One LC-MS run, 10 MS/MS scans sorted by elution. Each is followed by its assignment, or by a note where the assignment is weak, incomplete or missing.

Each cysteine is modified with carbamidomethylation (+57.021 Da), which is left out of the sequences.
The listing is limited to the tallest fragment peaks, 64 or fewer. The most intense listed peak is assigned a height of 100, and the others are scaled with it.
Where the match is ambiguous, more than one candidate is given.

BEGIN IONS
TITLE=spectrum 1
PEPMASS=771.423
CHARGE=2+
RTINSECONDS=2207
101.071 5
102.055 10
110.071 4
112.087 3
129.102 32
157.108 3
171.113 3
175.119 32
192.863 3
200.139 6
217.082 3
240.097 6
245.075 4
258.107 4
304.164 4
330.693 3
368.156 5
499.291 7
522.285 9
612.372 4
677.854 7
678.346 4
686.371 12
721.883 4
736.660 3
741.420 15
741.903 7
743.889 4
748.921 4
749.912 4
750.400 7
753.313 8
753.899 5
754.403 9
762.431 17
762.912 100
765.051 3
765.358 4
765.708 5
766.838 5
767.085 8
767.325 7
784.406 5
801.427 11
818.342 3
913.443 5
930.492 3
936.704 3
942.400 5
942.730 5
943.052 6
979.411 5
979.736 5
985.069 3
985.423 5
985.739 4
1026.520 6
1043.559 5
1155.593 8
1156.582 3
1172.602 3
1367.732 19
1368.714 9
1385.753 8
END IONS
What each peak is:
175.119 y1+
304.164 y2+
801.427 y6+
1043.559 y8+
522.285 y8++
1172.602 y9+
686.371 y11++
721.883 y12++
171.113 b2+
499.291 b5+
612.372 b6+
741.420 b7+
1367.732 b12+
157.108 y1-H2O+
784.406 y6-NH3+
913.443 y7-NH3+
1026.520 y8-NH3+
1155.593 y9-NH3+
677.854 y11-NH3++
762.431 precursor-H2O++
762.912 precursor-NH3++
200.139 int. AK
240.097 int. EQ-H2O
258.107 int. EQ
101.071 imm(Q)
102.055 imm(E)
112.087 imm(R-NH3)
Sequence: VAAKELEQVNRER (confident, 99%)
Elemental formula: C64H112N22O22
Intensity explained: 60%

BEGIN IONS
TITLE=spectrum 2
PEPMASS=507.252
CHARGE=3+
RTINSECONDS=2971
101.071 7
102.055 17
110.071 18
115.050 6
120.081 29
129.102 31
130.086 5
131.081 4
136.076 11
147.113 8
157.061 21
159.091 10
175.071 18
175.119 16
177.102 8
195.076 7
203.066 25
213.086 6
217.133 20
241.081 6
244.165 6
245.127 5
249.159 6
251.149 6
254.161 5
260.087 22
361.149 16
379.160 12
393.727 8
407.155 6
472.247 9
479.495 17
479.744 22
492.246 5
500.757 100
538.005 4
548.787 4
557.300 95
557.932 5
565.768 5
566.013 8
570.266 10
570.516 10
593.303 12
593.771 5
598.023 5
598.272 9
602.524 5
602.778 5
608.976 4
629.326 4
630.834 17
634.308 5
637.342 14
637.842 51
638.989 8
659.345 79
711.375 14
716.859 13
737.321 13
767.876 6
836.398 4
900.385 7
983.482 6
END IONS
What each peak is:
175.119 y1+
472.247 y8++
500.757 y9++
557.300 y10++
630.834 y11++
659.345 y12++
716.859 y13++
203.066 b2+
260.087 b3+
407.155 b4+
983.482 y9-NH3+
492.246 y9-NH3++
548.787 y10-NH3++
175.071 a2+
379.160 a4+
115.050 int. GG
101.071 imm(Q)
120.081 imm(F)
Sequence: SDGFIGGQCRGPLR (confident, 99%)
Elemental formula: C63H102N22O20S
Intensity explained: 50%

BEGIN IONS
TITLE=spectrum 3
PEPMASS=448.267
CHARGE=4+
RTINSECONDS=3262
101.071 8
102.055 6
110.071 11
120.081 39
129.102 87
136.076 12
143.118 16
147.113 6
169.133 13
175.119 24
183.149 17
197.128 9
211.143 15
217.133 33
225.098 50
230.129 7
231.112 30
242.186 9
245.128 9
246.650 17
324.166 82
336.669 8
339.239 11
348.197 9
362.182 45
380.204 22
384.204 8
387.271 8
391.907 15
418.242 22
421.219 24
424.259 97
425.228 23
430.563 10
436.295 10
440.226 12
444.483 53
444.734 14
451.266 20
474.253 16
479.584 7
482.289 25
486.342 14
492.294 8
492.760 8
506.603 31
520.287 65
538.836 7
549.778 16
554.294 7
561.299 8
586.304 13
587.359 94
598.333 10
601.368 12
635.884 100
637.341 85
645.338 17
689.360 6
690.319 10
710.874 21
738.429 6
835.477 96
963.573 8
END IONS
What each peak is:
175.119 y1+
387.271 y3+
486.342 y4+
601.368 y5+
738.429 y6+
835.477 y7+
418.242 y7++
963.573 y8+
482.289 y8++
538.836 y9++
587.359 y10++
391.907 y10+++
635.884 y11++
424.259 y11+++
225.098 b2+
324.166 b3+
421.219 b4+
520.287 b5+
492.294 a5+
169.133 int. VP-CO
183.149 int. PL-CO
197.128 int. VP
211.143 int. PL
242.186 int. LK
339.239 int. PLK
110.071 imm(H)
Sequence: SHVPVPPLKPHDVLVR (confident, 99%)
Elemental formula: C83H136N24O20
Intensity explained: 53%

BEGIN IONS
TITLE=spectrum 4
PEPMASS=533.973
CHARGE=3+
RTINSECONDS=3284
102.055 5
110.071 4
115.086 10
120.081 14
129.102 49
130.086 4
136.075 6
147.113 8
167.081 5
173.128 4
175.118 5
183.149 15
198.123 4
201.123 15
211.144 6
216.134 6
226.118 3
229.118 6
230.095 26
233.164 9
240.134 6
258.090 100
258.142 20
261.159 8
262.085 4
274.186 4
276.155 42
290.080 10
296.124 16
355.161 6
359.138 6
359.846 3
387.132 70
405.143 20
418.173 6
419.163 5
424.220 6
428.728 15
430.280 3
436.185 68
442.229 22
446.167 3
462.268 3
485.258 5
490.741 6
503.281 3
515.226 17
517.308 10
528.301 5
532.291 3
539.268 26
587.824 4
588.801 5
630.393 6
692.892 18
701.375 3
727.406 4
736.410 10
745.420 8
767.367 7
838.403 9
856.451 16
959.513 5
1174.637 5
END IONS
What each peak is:
175.118 y1+
430.280 y4+
517.308 y5+
630.393 y6+
745.420 y7+
959.513 y9+
1174.637 y11+
587.824 y11++
692.892 y13++
736.410 y14++
216.134 b2+
727.406 y7-H2O+
198.123 b2-H2O+
528.301 precursor-NH3+++
Sequence: KSPISKDVDLSALAR (fairly confident, 90%)
Elemental formula: C69H122N20O23
Intensity explained: 11%

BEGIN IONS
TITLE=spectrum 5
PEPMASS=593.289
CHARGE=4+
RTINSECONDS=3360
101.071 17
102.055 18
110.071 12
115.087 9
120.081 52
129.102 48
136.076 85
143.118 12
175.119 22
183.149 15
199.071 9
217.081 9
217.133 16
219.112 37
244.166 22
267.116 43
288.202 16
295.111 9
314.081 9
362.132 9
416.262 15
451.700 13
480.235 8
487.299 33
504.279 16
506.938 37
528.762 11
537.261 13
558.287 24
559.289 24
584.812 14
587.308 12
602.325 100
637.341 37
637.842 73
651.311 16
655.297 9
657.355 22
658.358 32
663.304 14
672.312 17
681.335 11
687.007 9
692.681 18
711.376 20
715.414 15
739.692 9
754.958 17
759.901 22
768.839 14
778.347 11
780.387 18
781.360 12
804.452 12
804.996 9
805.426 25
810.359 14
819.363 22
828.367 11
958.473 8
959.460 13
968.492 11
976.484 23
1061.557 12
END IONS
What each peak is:
175.119 y1+
288.202 y2+
416.262 y3+
487.299 y4+
602.325 y5+
715.414 y6+
1061.557 y10+
692.681 y19+++
295.111 b2+
655.297 b11++
828.367 b15++
768.839 b14-H2O++
819.363 b15-H2O++
267.116 a2+
101.071 imm(Q)
110.071 imm(H)
136.076 imm(Y)
Sequence: YMPNHAM[Oxidation]TPHISGTTIDAQLR (fairly confident, 85%)
Elemental formula: C101H160N30O32S2
Intensity explained: 34%

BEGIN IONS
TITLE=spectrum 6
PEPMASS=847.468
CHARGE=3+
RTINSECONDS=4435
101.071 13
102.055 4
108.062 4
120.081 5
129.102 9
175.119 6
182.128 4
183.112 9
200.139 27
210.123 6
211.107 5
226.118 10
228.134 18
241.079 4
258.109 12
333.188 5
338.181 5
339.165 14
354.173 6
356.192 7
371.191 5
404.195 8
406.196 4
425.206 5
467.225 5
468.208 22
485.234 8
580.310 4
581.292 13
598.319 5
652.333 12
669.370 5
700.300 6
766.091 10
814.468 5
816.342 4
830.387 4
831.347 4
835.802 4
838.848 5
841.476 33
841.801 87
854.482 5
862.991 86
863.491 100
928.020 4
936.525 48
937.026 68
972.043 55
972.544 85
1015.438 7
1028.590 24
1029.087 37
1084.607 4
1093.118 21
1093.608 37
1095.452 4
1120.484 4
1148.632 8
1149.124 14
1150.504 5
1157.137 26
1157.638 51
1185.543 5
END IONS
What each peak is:
175.119 y1+
814.468 y14++
862.991 y15++
936.525 y16++
972.043 y17++
1028.590 y18++
1093.118 y19++
1157.137 y20++
228.134 b2+
356.192 b3+
485.234 b4+
598.319 b5+
854.482 y15-NH3++
928.020 y16-NH3++
1148.632 y20-NH3++
210.123 b2-H2O+
211.107 b2-NH3+
338.181 b3-H2O+
339.165 b3-NH3+
467.225 b4-H2O+
468.208 b4-NH3+
580.310 b5-H2O+
581.292 b5-NH3+
652.333 b6-NH3+
101.071 a1+
200.139 a2+
841.801 precursor-NH3+++
258.109 int. QE
371.191 int. QEL
102.055 imm(E)
120.081 imm(F)
863.491 y15++ iso1
937.026 y16++ iso1
972.544 y17++ iso1
1029.087 y18++ iso1
1149.124 y20-NH3++ iso1
1157.638 y20++ iso1
Sequence: QVQELAFPGSAQDVERLLKKQR (fairly confident, 90%)
Elemental formula: C111H186N34O34
Intensity explained: 82%

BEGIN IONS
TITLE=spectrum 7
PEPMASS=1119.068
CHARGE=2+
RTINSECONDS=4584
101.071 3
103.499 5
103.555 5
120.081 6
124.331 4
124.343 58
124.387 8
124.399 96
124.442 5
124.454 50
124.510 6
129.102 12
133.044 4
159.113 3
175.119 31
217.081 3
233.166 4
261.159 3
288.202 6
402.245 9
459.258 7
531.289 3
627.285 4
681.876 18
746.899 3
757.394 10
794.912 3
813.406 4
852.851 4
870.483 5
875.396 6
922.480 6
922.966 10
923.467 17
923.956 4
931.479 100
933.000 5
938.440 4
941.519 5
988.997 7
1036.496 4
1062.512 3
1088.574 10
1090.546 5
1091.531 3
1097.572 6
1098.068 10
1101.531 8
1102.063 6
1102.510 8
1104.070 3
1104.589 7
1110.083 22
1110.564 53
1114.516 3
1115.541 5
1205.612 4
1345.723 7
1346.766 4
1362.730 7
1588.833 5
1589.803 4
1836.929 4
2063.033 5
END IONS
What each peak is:
175.119 y1+
402.245 y3+
531.289 y4+
1362.730 y12+
681.876 y12++
931.479 y16++
988.997 y17++
1062.512 y18++
261.159 b2+
875.396 b7+
2063.033 b18+
757.394 y6-NH3+
870.483 y7-NH3+
941.519 y8-NH3+
1088.574 y9-NH3+
1345.723 y12-NH3+
1588.833 y14-NH3+
794.912 y14-NH3++
922.480 y16-H2O++
922.966 y16-NH3++
1114.516 b10-H2O+
233.166 a2+
1110.083 precursor-H2O++
1110.564 precursor-NH3++
101.071 imm(Q)
120.081 imm(F)
923.467 y16-NH3++ iso1
Sequence: LFDQQNEGSIFAISREQVR (fairly confident, 90%)
Elemental formula: C97H153N29O32
Intensity explained: 49%

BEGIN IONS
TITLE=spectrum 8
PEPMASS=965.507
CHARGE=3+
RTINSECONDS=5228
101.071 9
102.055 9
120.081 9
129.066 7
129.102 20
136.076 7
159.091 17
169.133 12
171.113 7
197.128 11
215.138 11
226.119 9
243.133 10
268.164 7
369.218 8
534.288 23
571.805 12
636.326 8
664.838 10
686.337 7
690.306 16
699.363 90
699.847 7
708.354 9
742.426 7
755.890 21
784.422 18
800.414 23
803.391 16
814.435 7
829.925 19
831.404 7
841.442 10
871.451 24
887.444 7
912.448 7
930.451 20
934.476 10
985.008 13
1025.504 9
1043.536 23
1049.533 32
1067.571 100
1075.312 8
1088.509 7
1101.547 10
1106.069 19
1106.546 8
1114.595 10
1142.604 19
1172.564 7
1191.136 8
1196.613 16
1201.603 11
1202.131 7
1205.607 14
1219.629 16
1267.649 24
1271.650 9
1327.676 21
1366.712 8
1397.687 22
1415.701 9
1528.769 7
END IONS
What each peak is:
699.363 y7+
800.414 y8+
871.451 y9+
1067.571 y11+
534.288 y11++
1196.613 y12+
1267.649 y13+
1366.712 y14+
930.451 b11+
1043.536 b12+
1142.604 b13+
1271.650 b14+
1415.701 b16+
1528.769 b17+
129.102 y1-H2O+
912.448 b11-H2O+
1397.687 b16-H2O+
169.133 int. PV-CO
171.113 int. VA
197.128 int. PV
268.164 int. PVA
102.055 imm(E)
Sequence: ISGVSGEGSGVIVEGSLVAEPVATPPAADTK (fairly confident, 90%)
Elemental formula: C125H208N32O46
Intensity explained: 50%

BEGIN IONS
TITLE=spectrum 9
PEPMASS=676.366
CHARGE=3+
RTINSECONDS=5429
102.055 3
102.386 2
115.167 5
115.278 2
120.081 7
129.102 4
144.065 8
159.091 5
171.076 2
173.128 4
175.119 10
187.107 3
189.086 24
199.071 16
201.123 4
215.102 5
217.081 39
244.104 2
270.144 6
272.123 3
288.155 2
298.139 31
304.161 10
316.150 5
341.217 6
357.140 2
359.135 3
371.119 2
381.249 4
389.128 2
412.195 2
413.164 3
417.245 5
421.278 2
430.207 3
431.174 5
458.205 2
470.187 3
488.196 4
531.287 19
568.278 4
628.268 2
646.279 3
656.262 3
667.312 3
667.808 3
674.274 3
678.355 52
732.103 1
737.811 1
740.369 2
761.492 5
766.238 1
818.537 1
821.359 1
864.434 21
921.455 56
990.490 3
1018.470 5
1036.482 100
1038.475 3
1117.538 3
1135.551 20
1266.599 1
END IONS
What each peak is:
341.217 y3+
761.492 y7+
381.249 y7++
990.490 b9+
1266.599 b11+
129.102 y1-H2O+
102.055 imm(E)
120.081 imm(F)
Sequence: KVNFLSADDFEPPLIPPK (tentative, 60%)
Likely also present: DTVDGWFNIER (2+, m/z 676.32): y1+ 175.119, b2+ 217.081, y2+ 304.161, b3+ 316.150, y3+ 417.245, b4+ 431.174, b5+ 488.196, y4+ 531.287, b6+ 674.274, y5+ 678.355, y6+ 864.434, y7+ 921.455, y8+ 1036.482, y9+ 1135.551

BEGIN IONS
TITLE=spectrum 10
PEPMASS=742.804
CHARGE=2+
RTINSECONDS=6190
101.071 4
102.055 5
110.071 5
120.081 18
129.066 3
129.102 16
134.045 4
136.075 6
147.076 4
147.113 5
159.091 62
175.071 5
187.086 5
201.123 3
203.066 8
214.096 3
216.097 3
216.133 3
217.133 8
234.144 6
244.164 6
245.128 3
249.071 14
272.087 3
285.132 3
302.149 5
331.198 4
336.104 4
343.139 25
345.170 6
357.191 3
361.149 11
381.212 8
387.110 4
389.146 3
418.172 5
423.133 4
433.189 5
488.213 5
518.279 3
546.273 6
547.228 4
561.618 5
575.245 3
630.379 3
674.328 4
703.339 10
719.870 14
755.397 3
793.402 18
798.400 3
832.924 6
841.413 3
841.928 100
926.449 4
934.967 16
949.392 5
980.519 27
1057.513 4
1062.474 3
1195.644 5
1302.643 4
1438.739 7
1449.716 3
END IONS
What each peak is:
134.045 y1+
249.071 y2+
336.104 y3+
423.133 y4+
302.149 b3+
433.189 b4+
546.273 b5+
674.328 b6+
949.392 b8+
1062.474 b9+
187.086 b2-H2O+
518.279 a5+
101.071 imm(Q)
120.081 imm(F)
Sequence: FGPMIQCDLSSDD (fairly confident, 90%)
Elemental formula: C61H93N15O24S2
Intensity explained: 15%
Likely also present: SSWWPFGGESKPQFNIFSK (3+, m/z 743.69): y1+ 147.113, b2+ 175.071, y2+ 234.144, b3+ 361.149, y3+ 381.212, b4+ 547.228, y8+ 980.519, y10+ 1195.644, y13+ 1438.739

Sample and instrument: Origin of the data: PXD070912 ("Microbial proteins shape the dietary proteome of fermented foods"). Experimental condition: material: tempeh; extract: SDS lysate, S-Trap tryptic peptides. Protease for the digest: trypsin. Instrument = Orbitrap Exploris 480; fragmentation = HCD.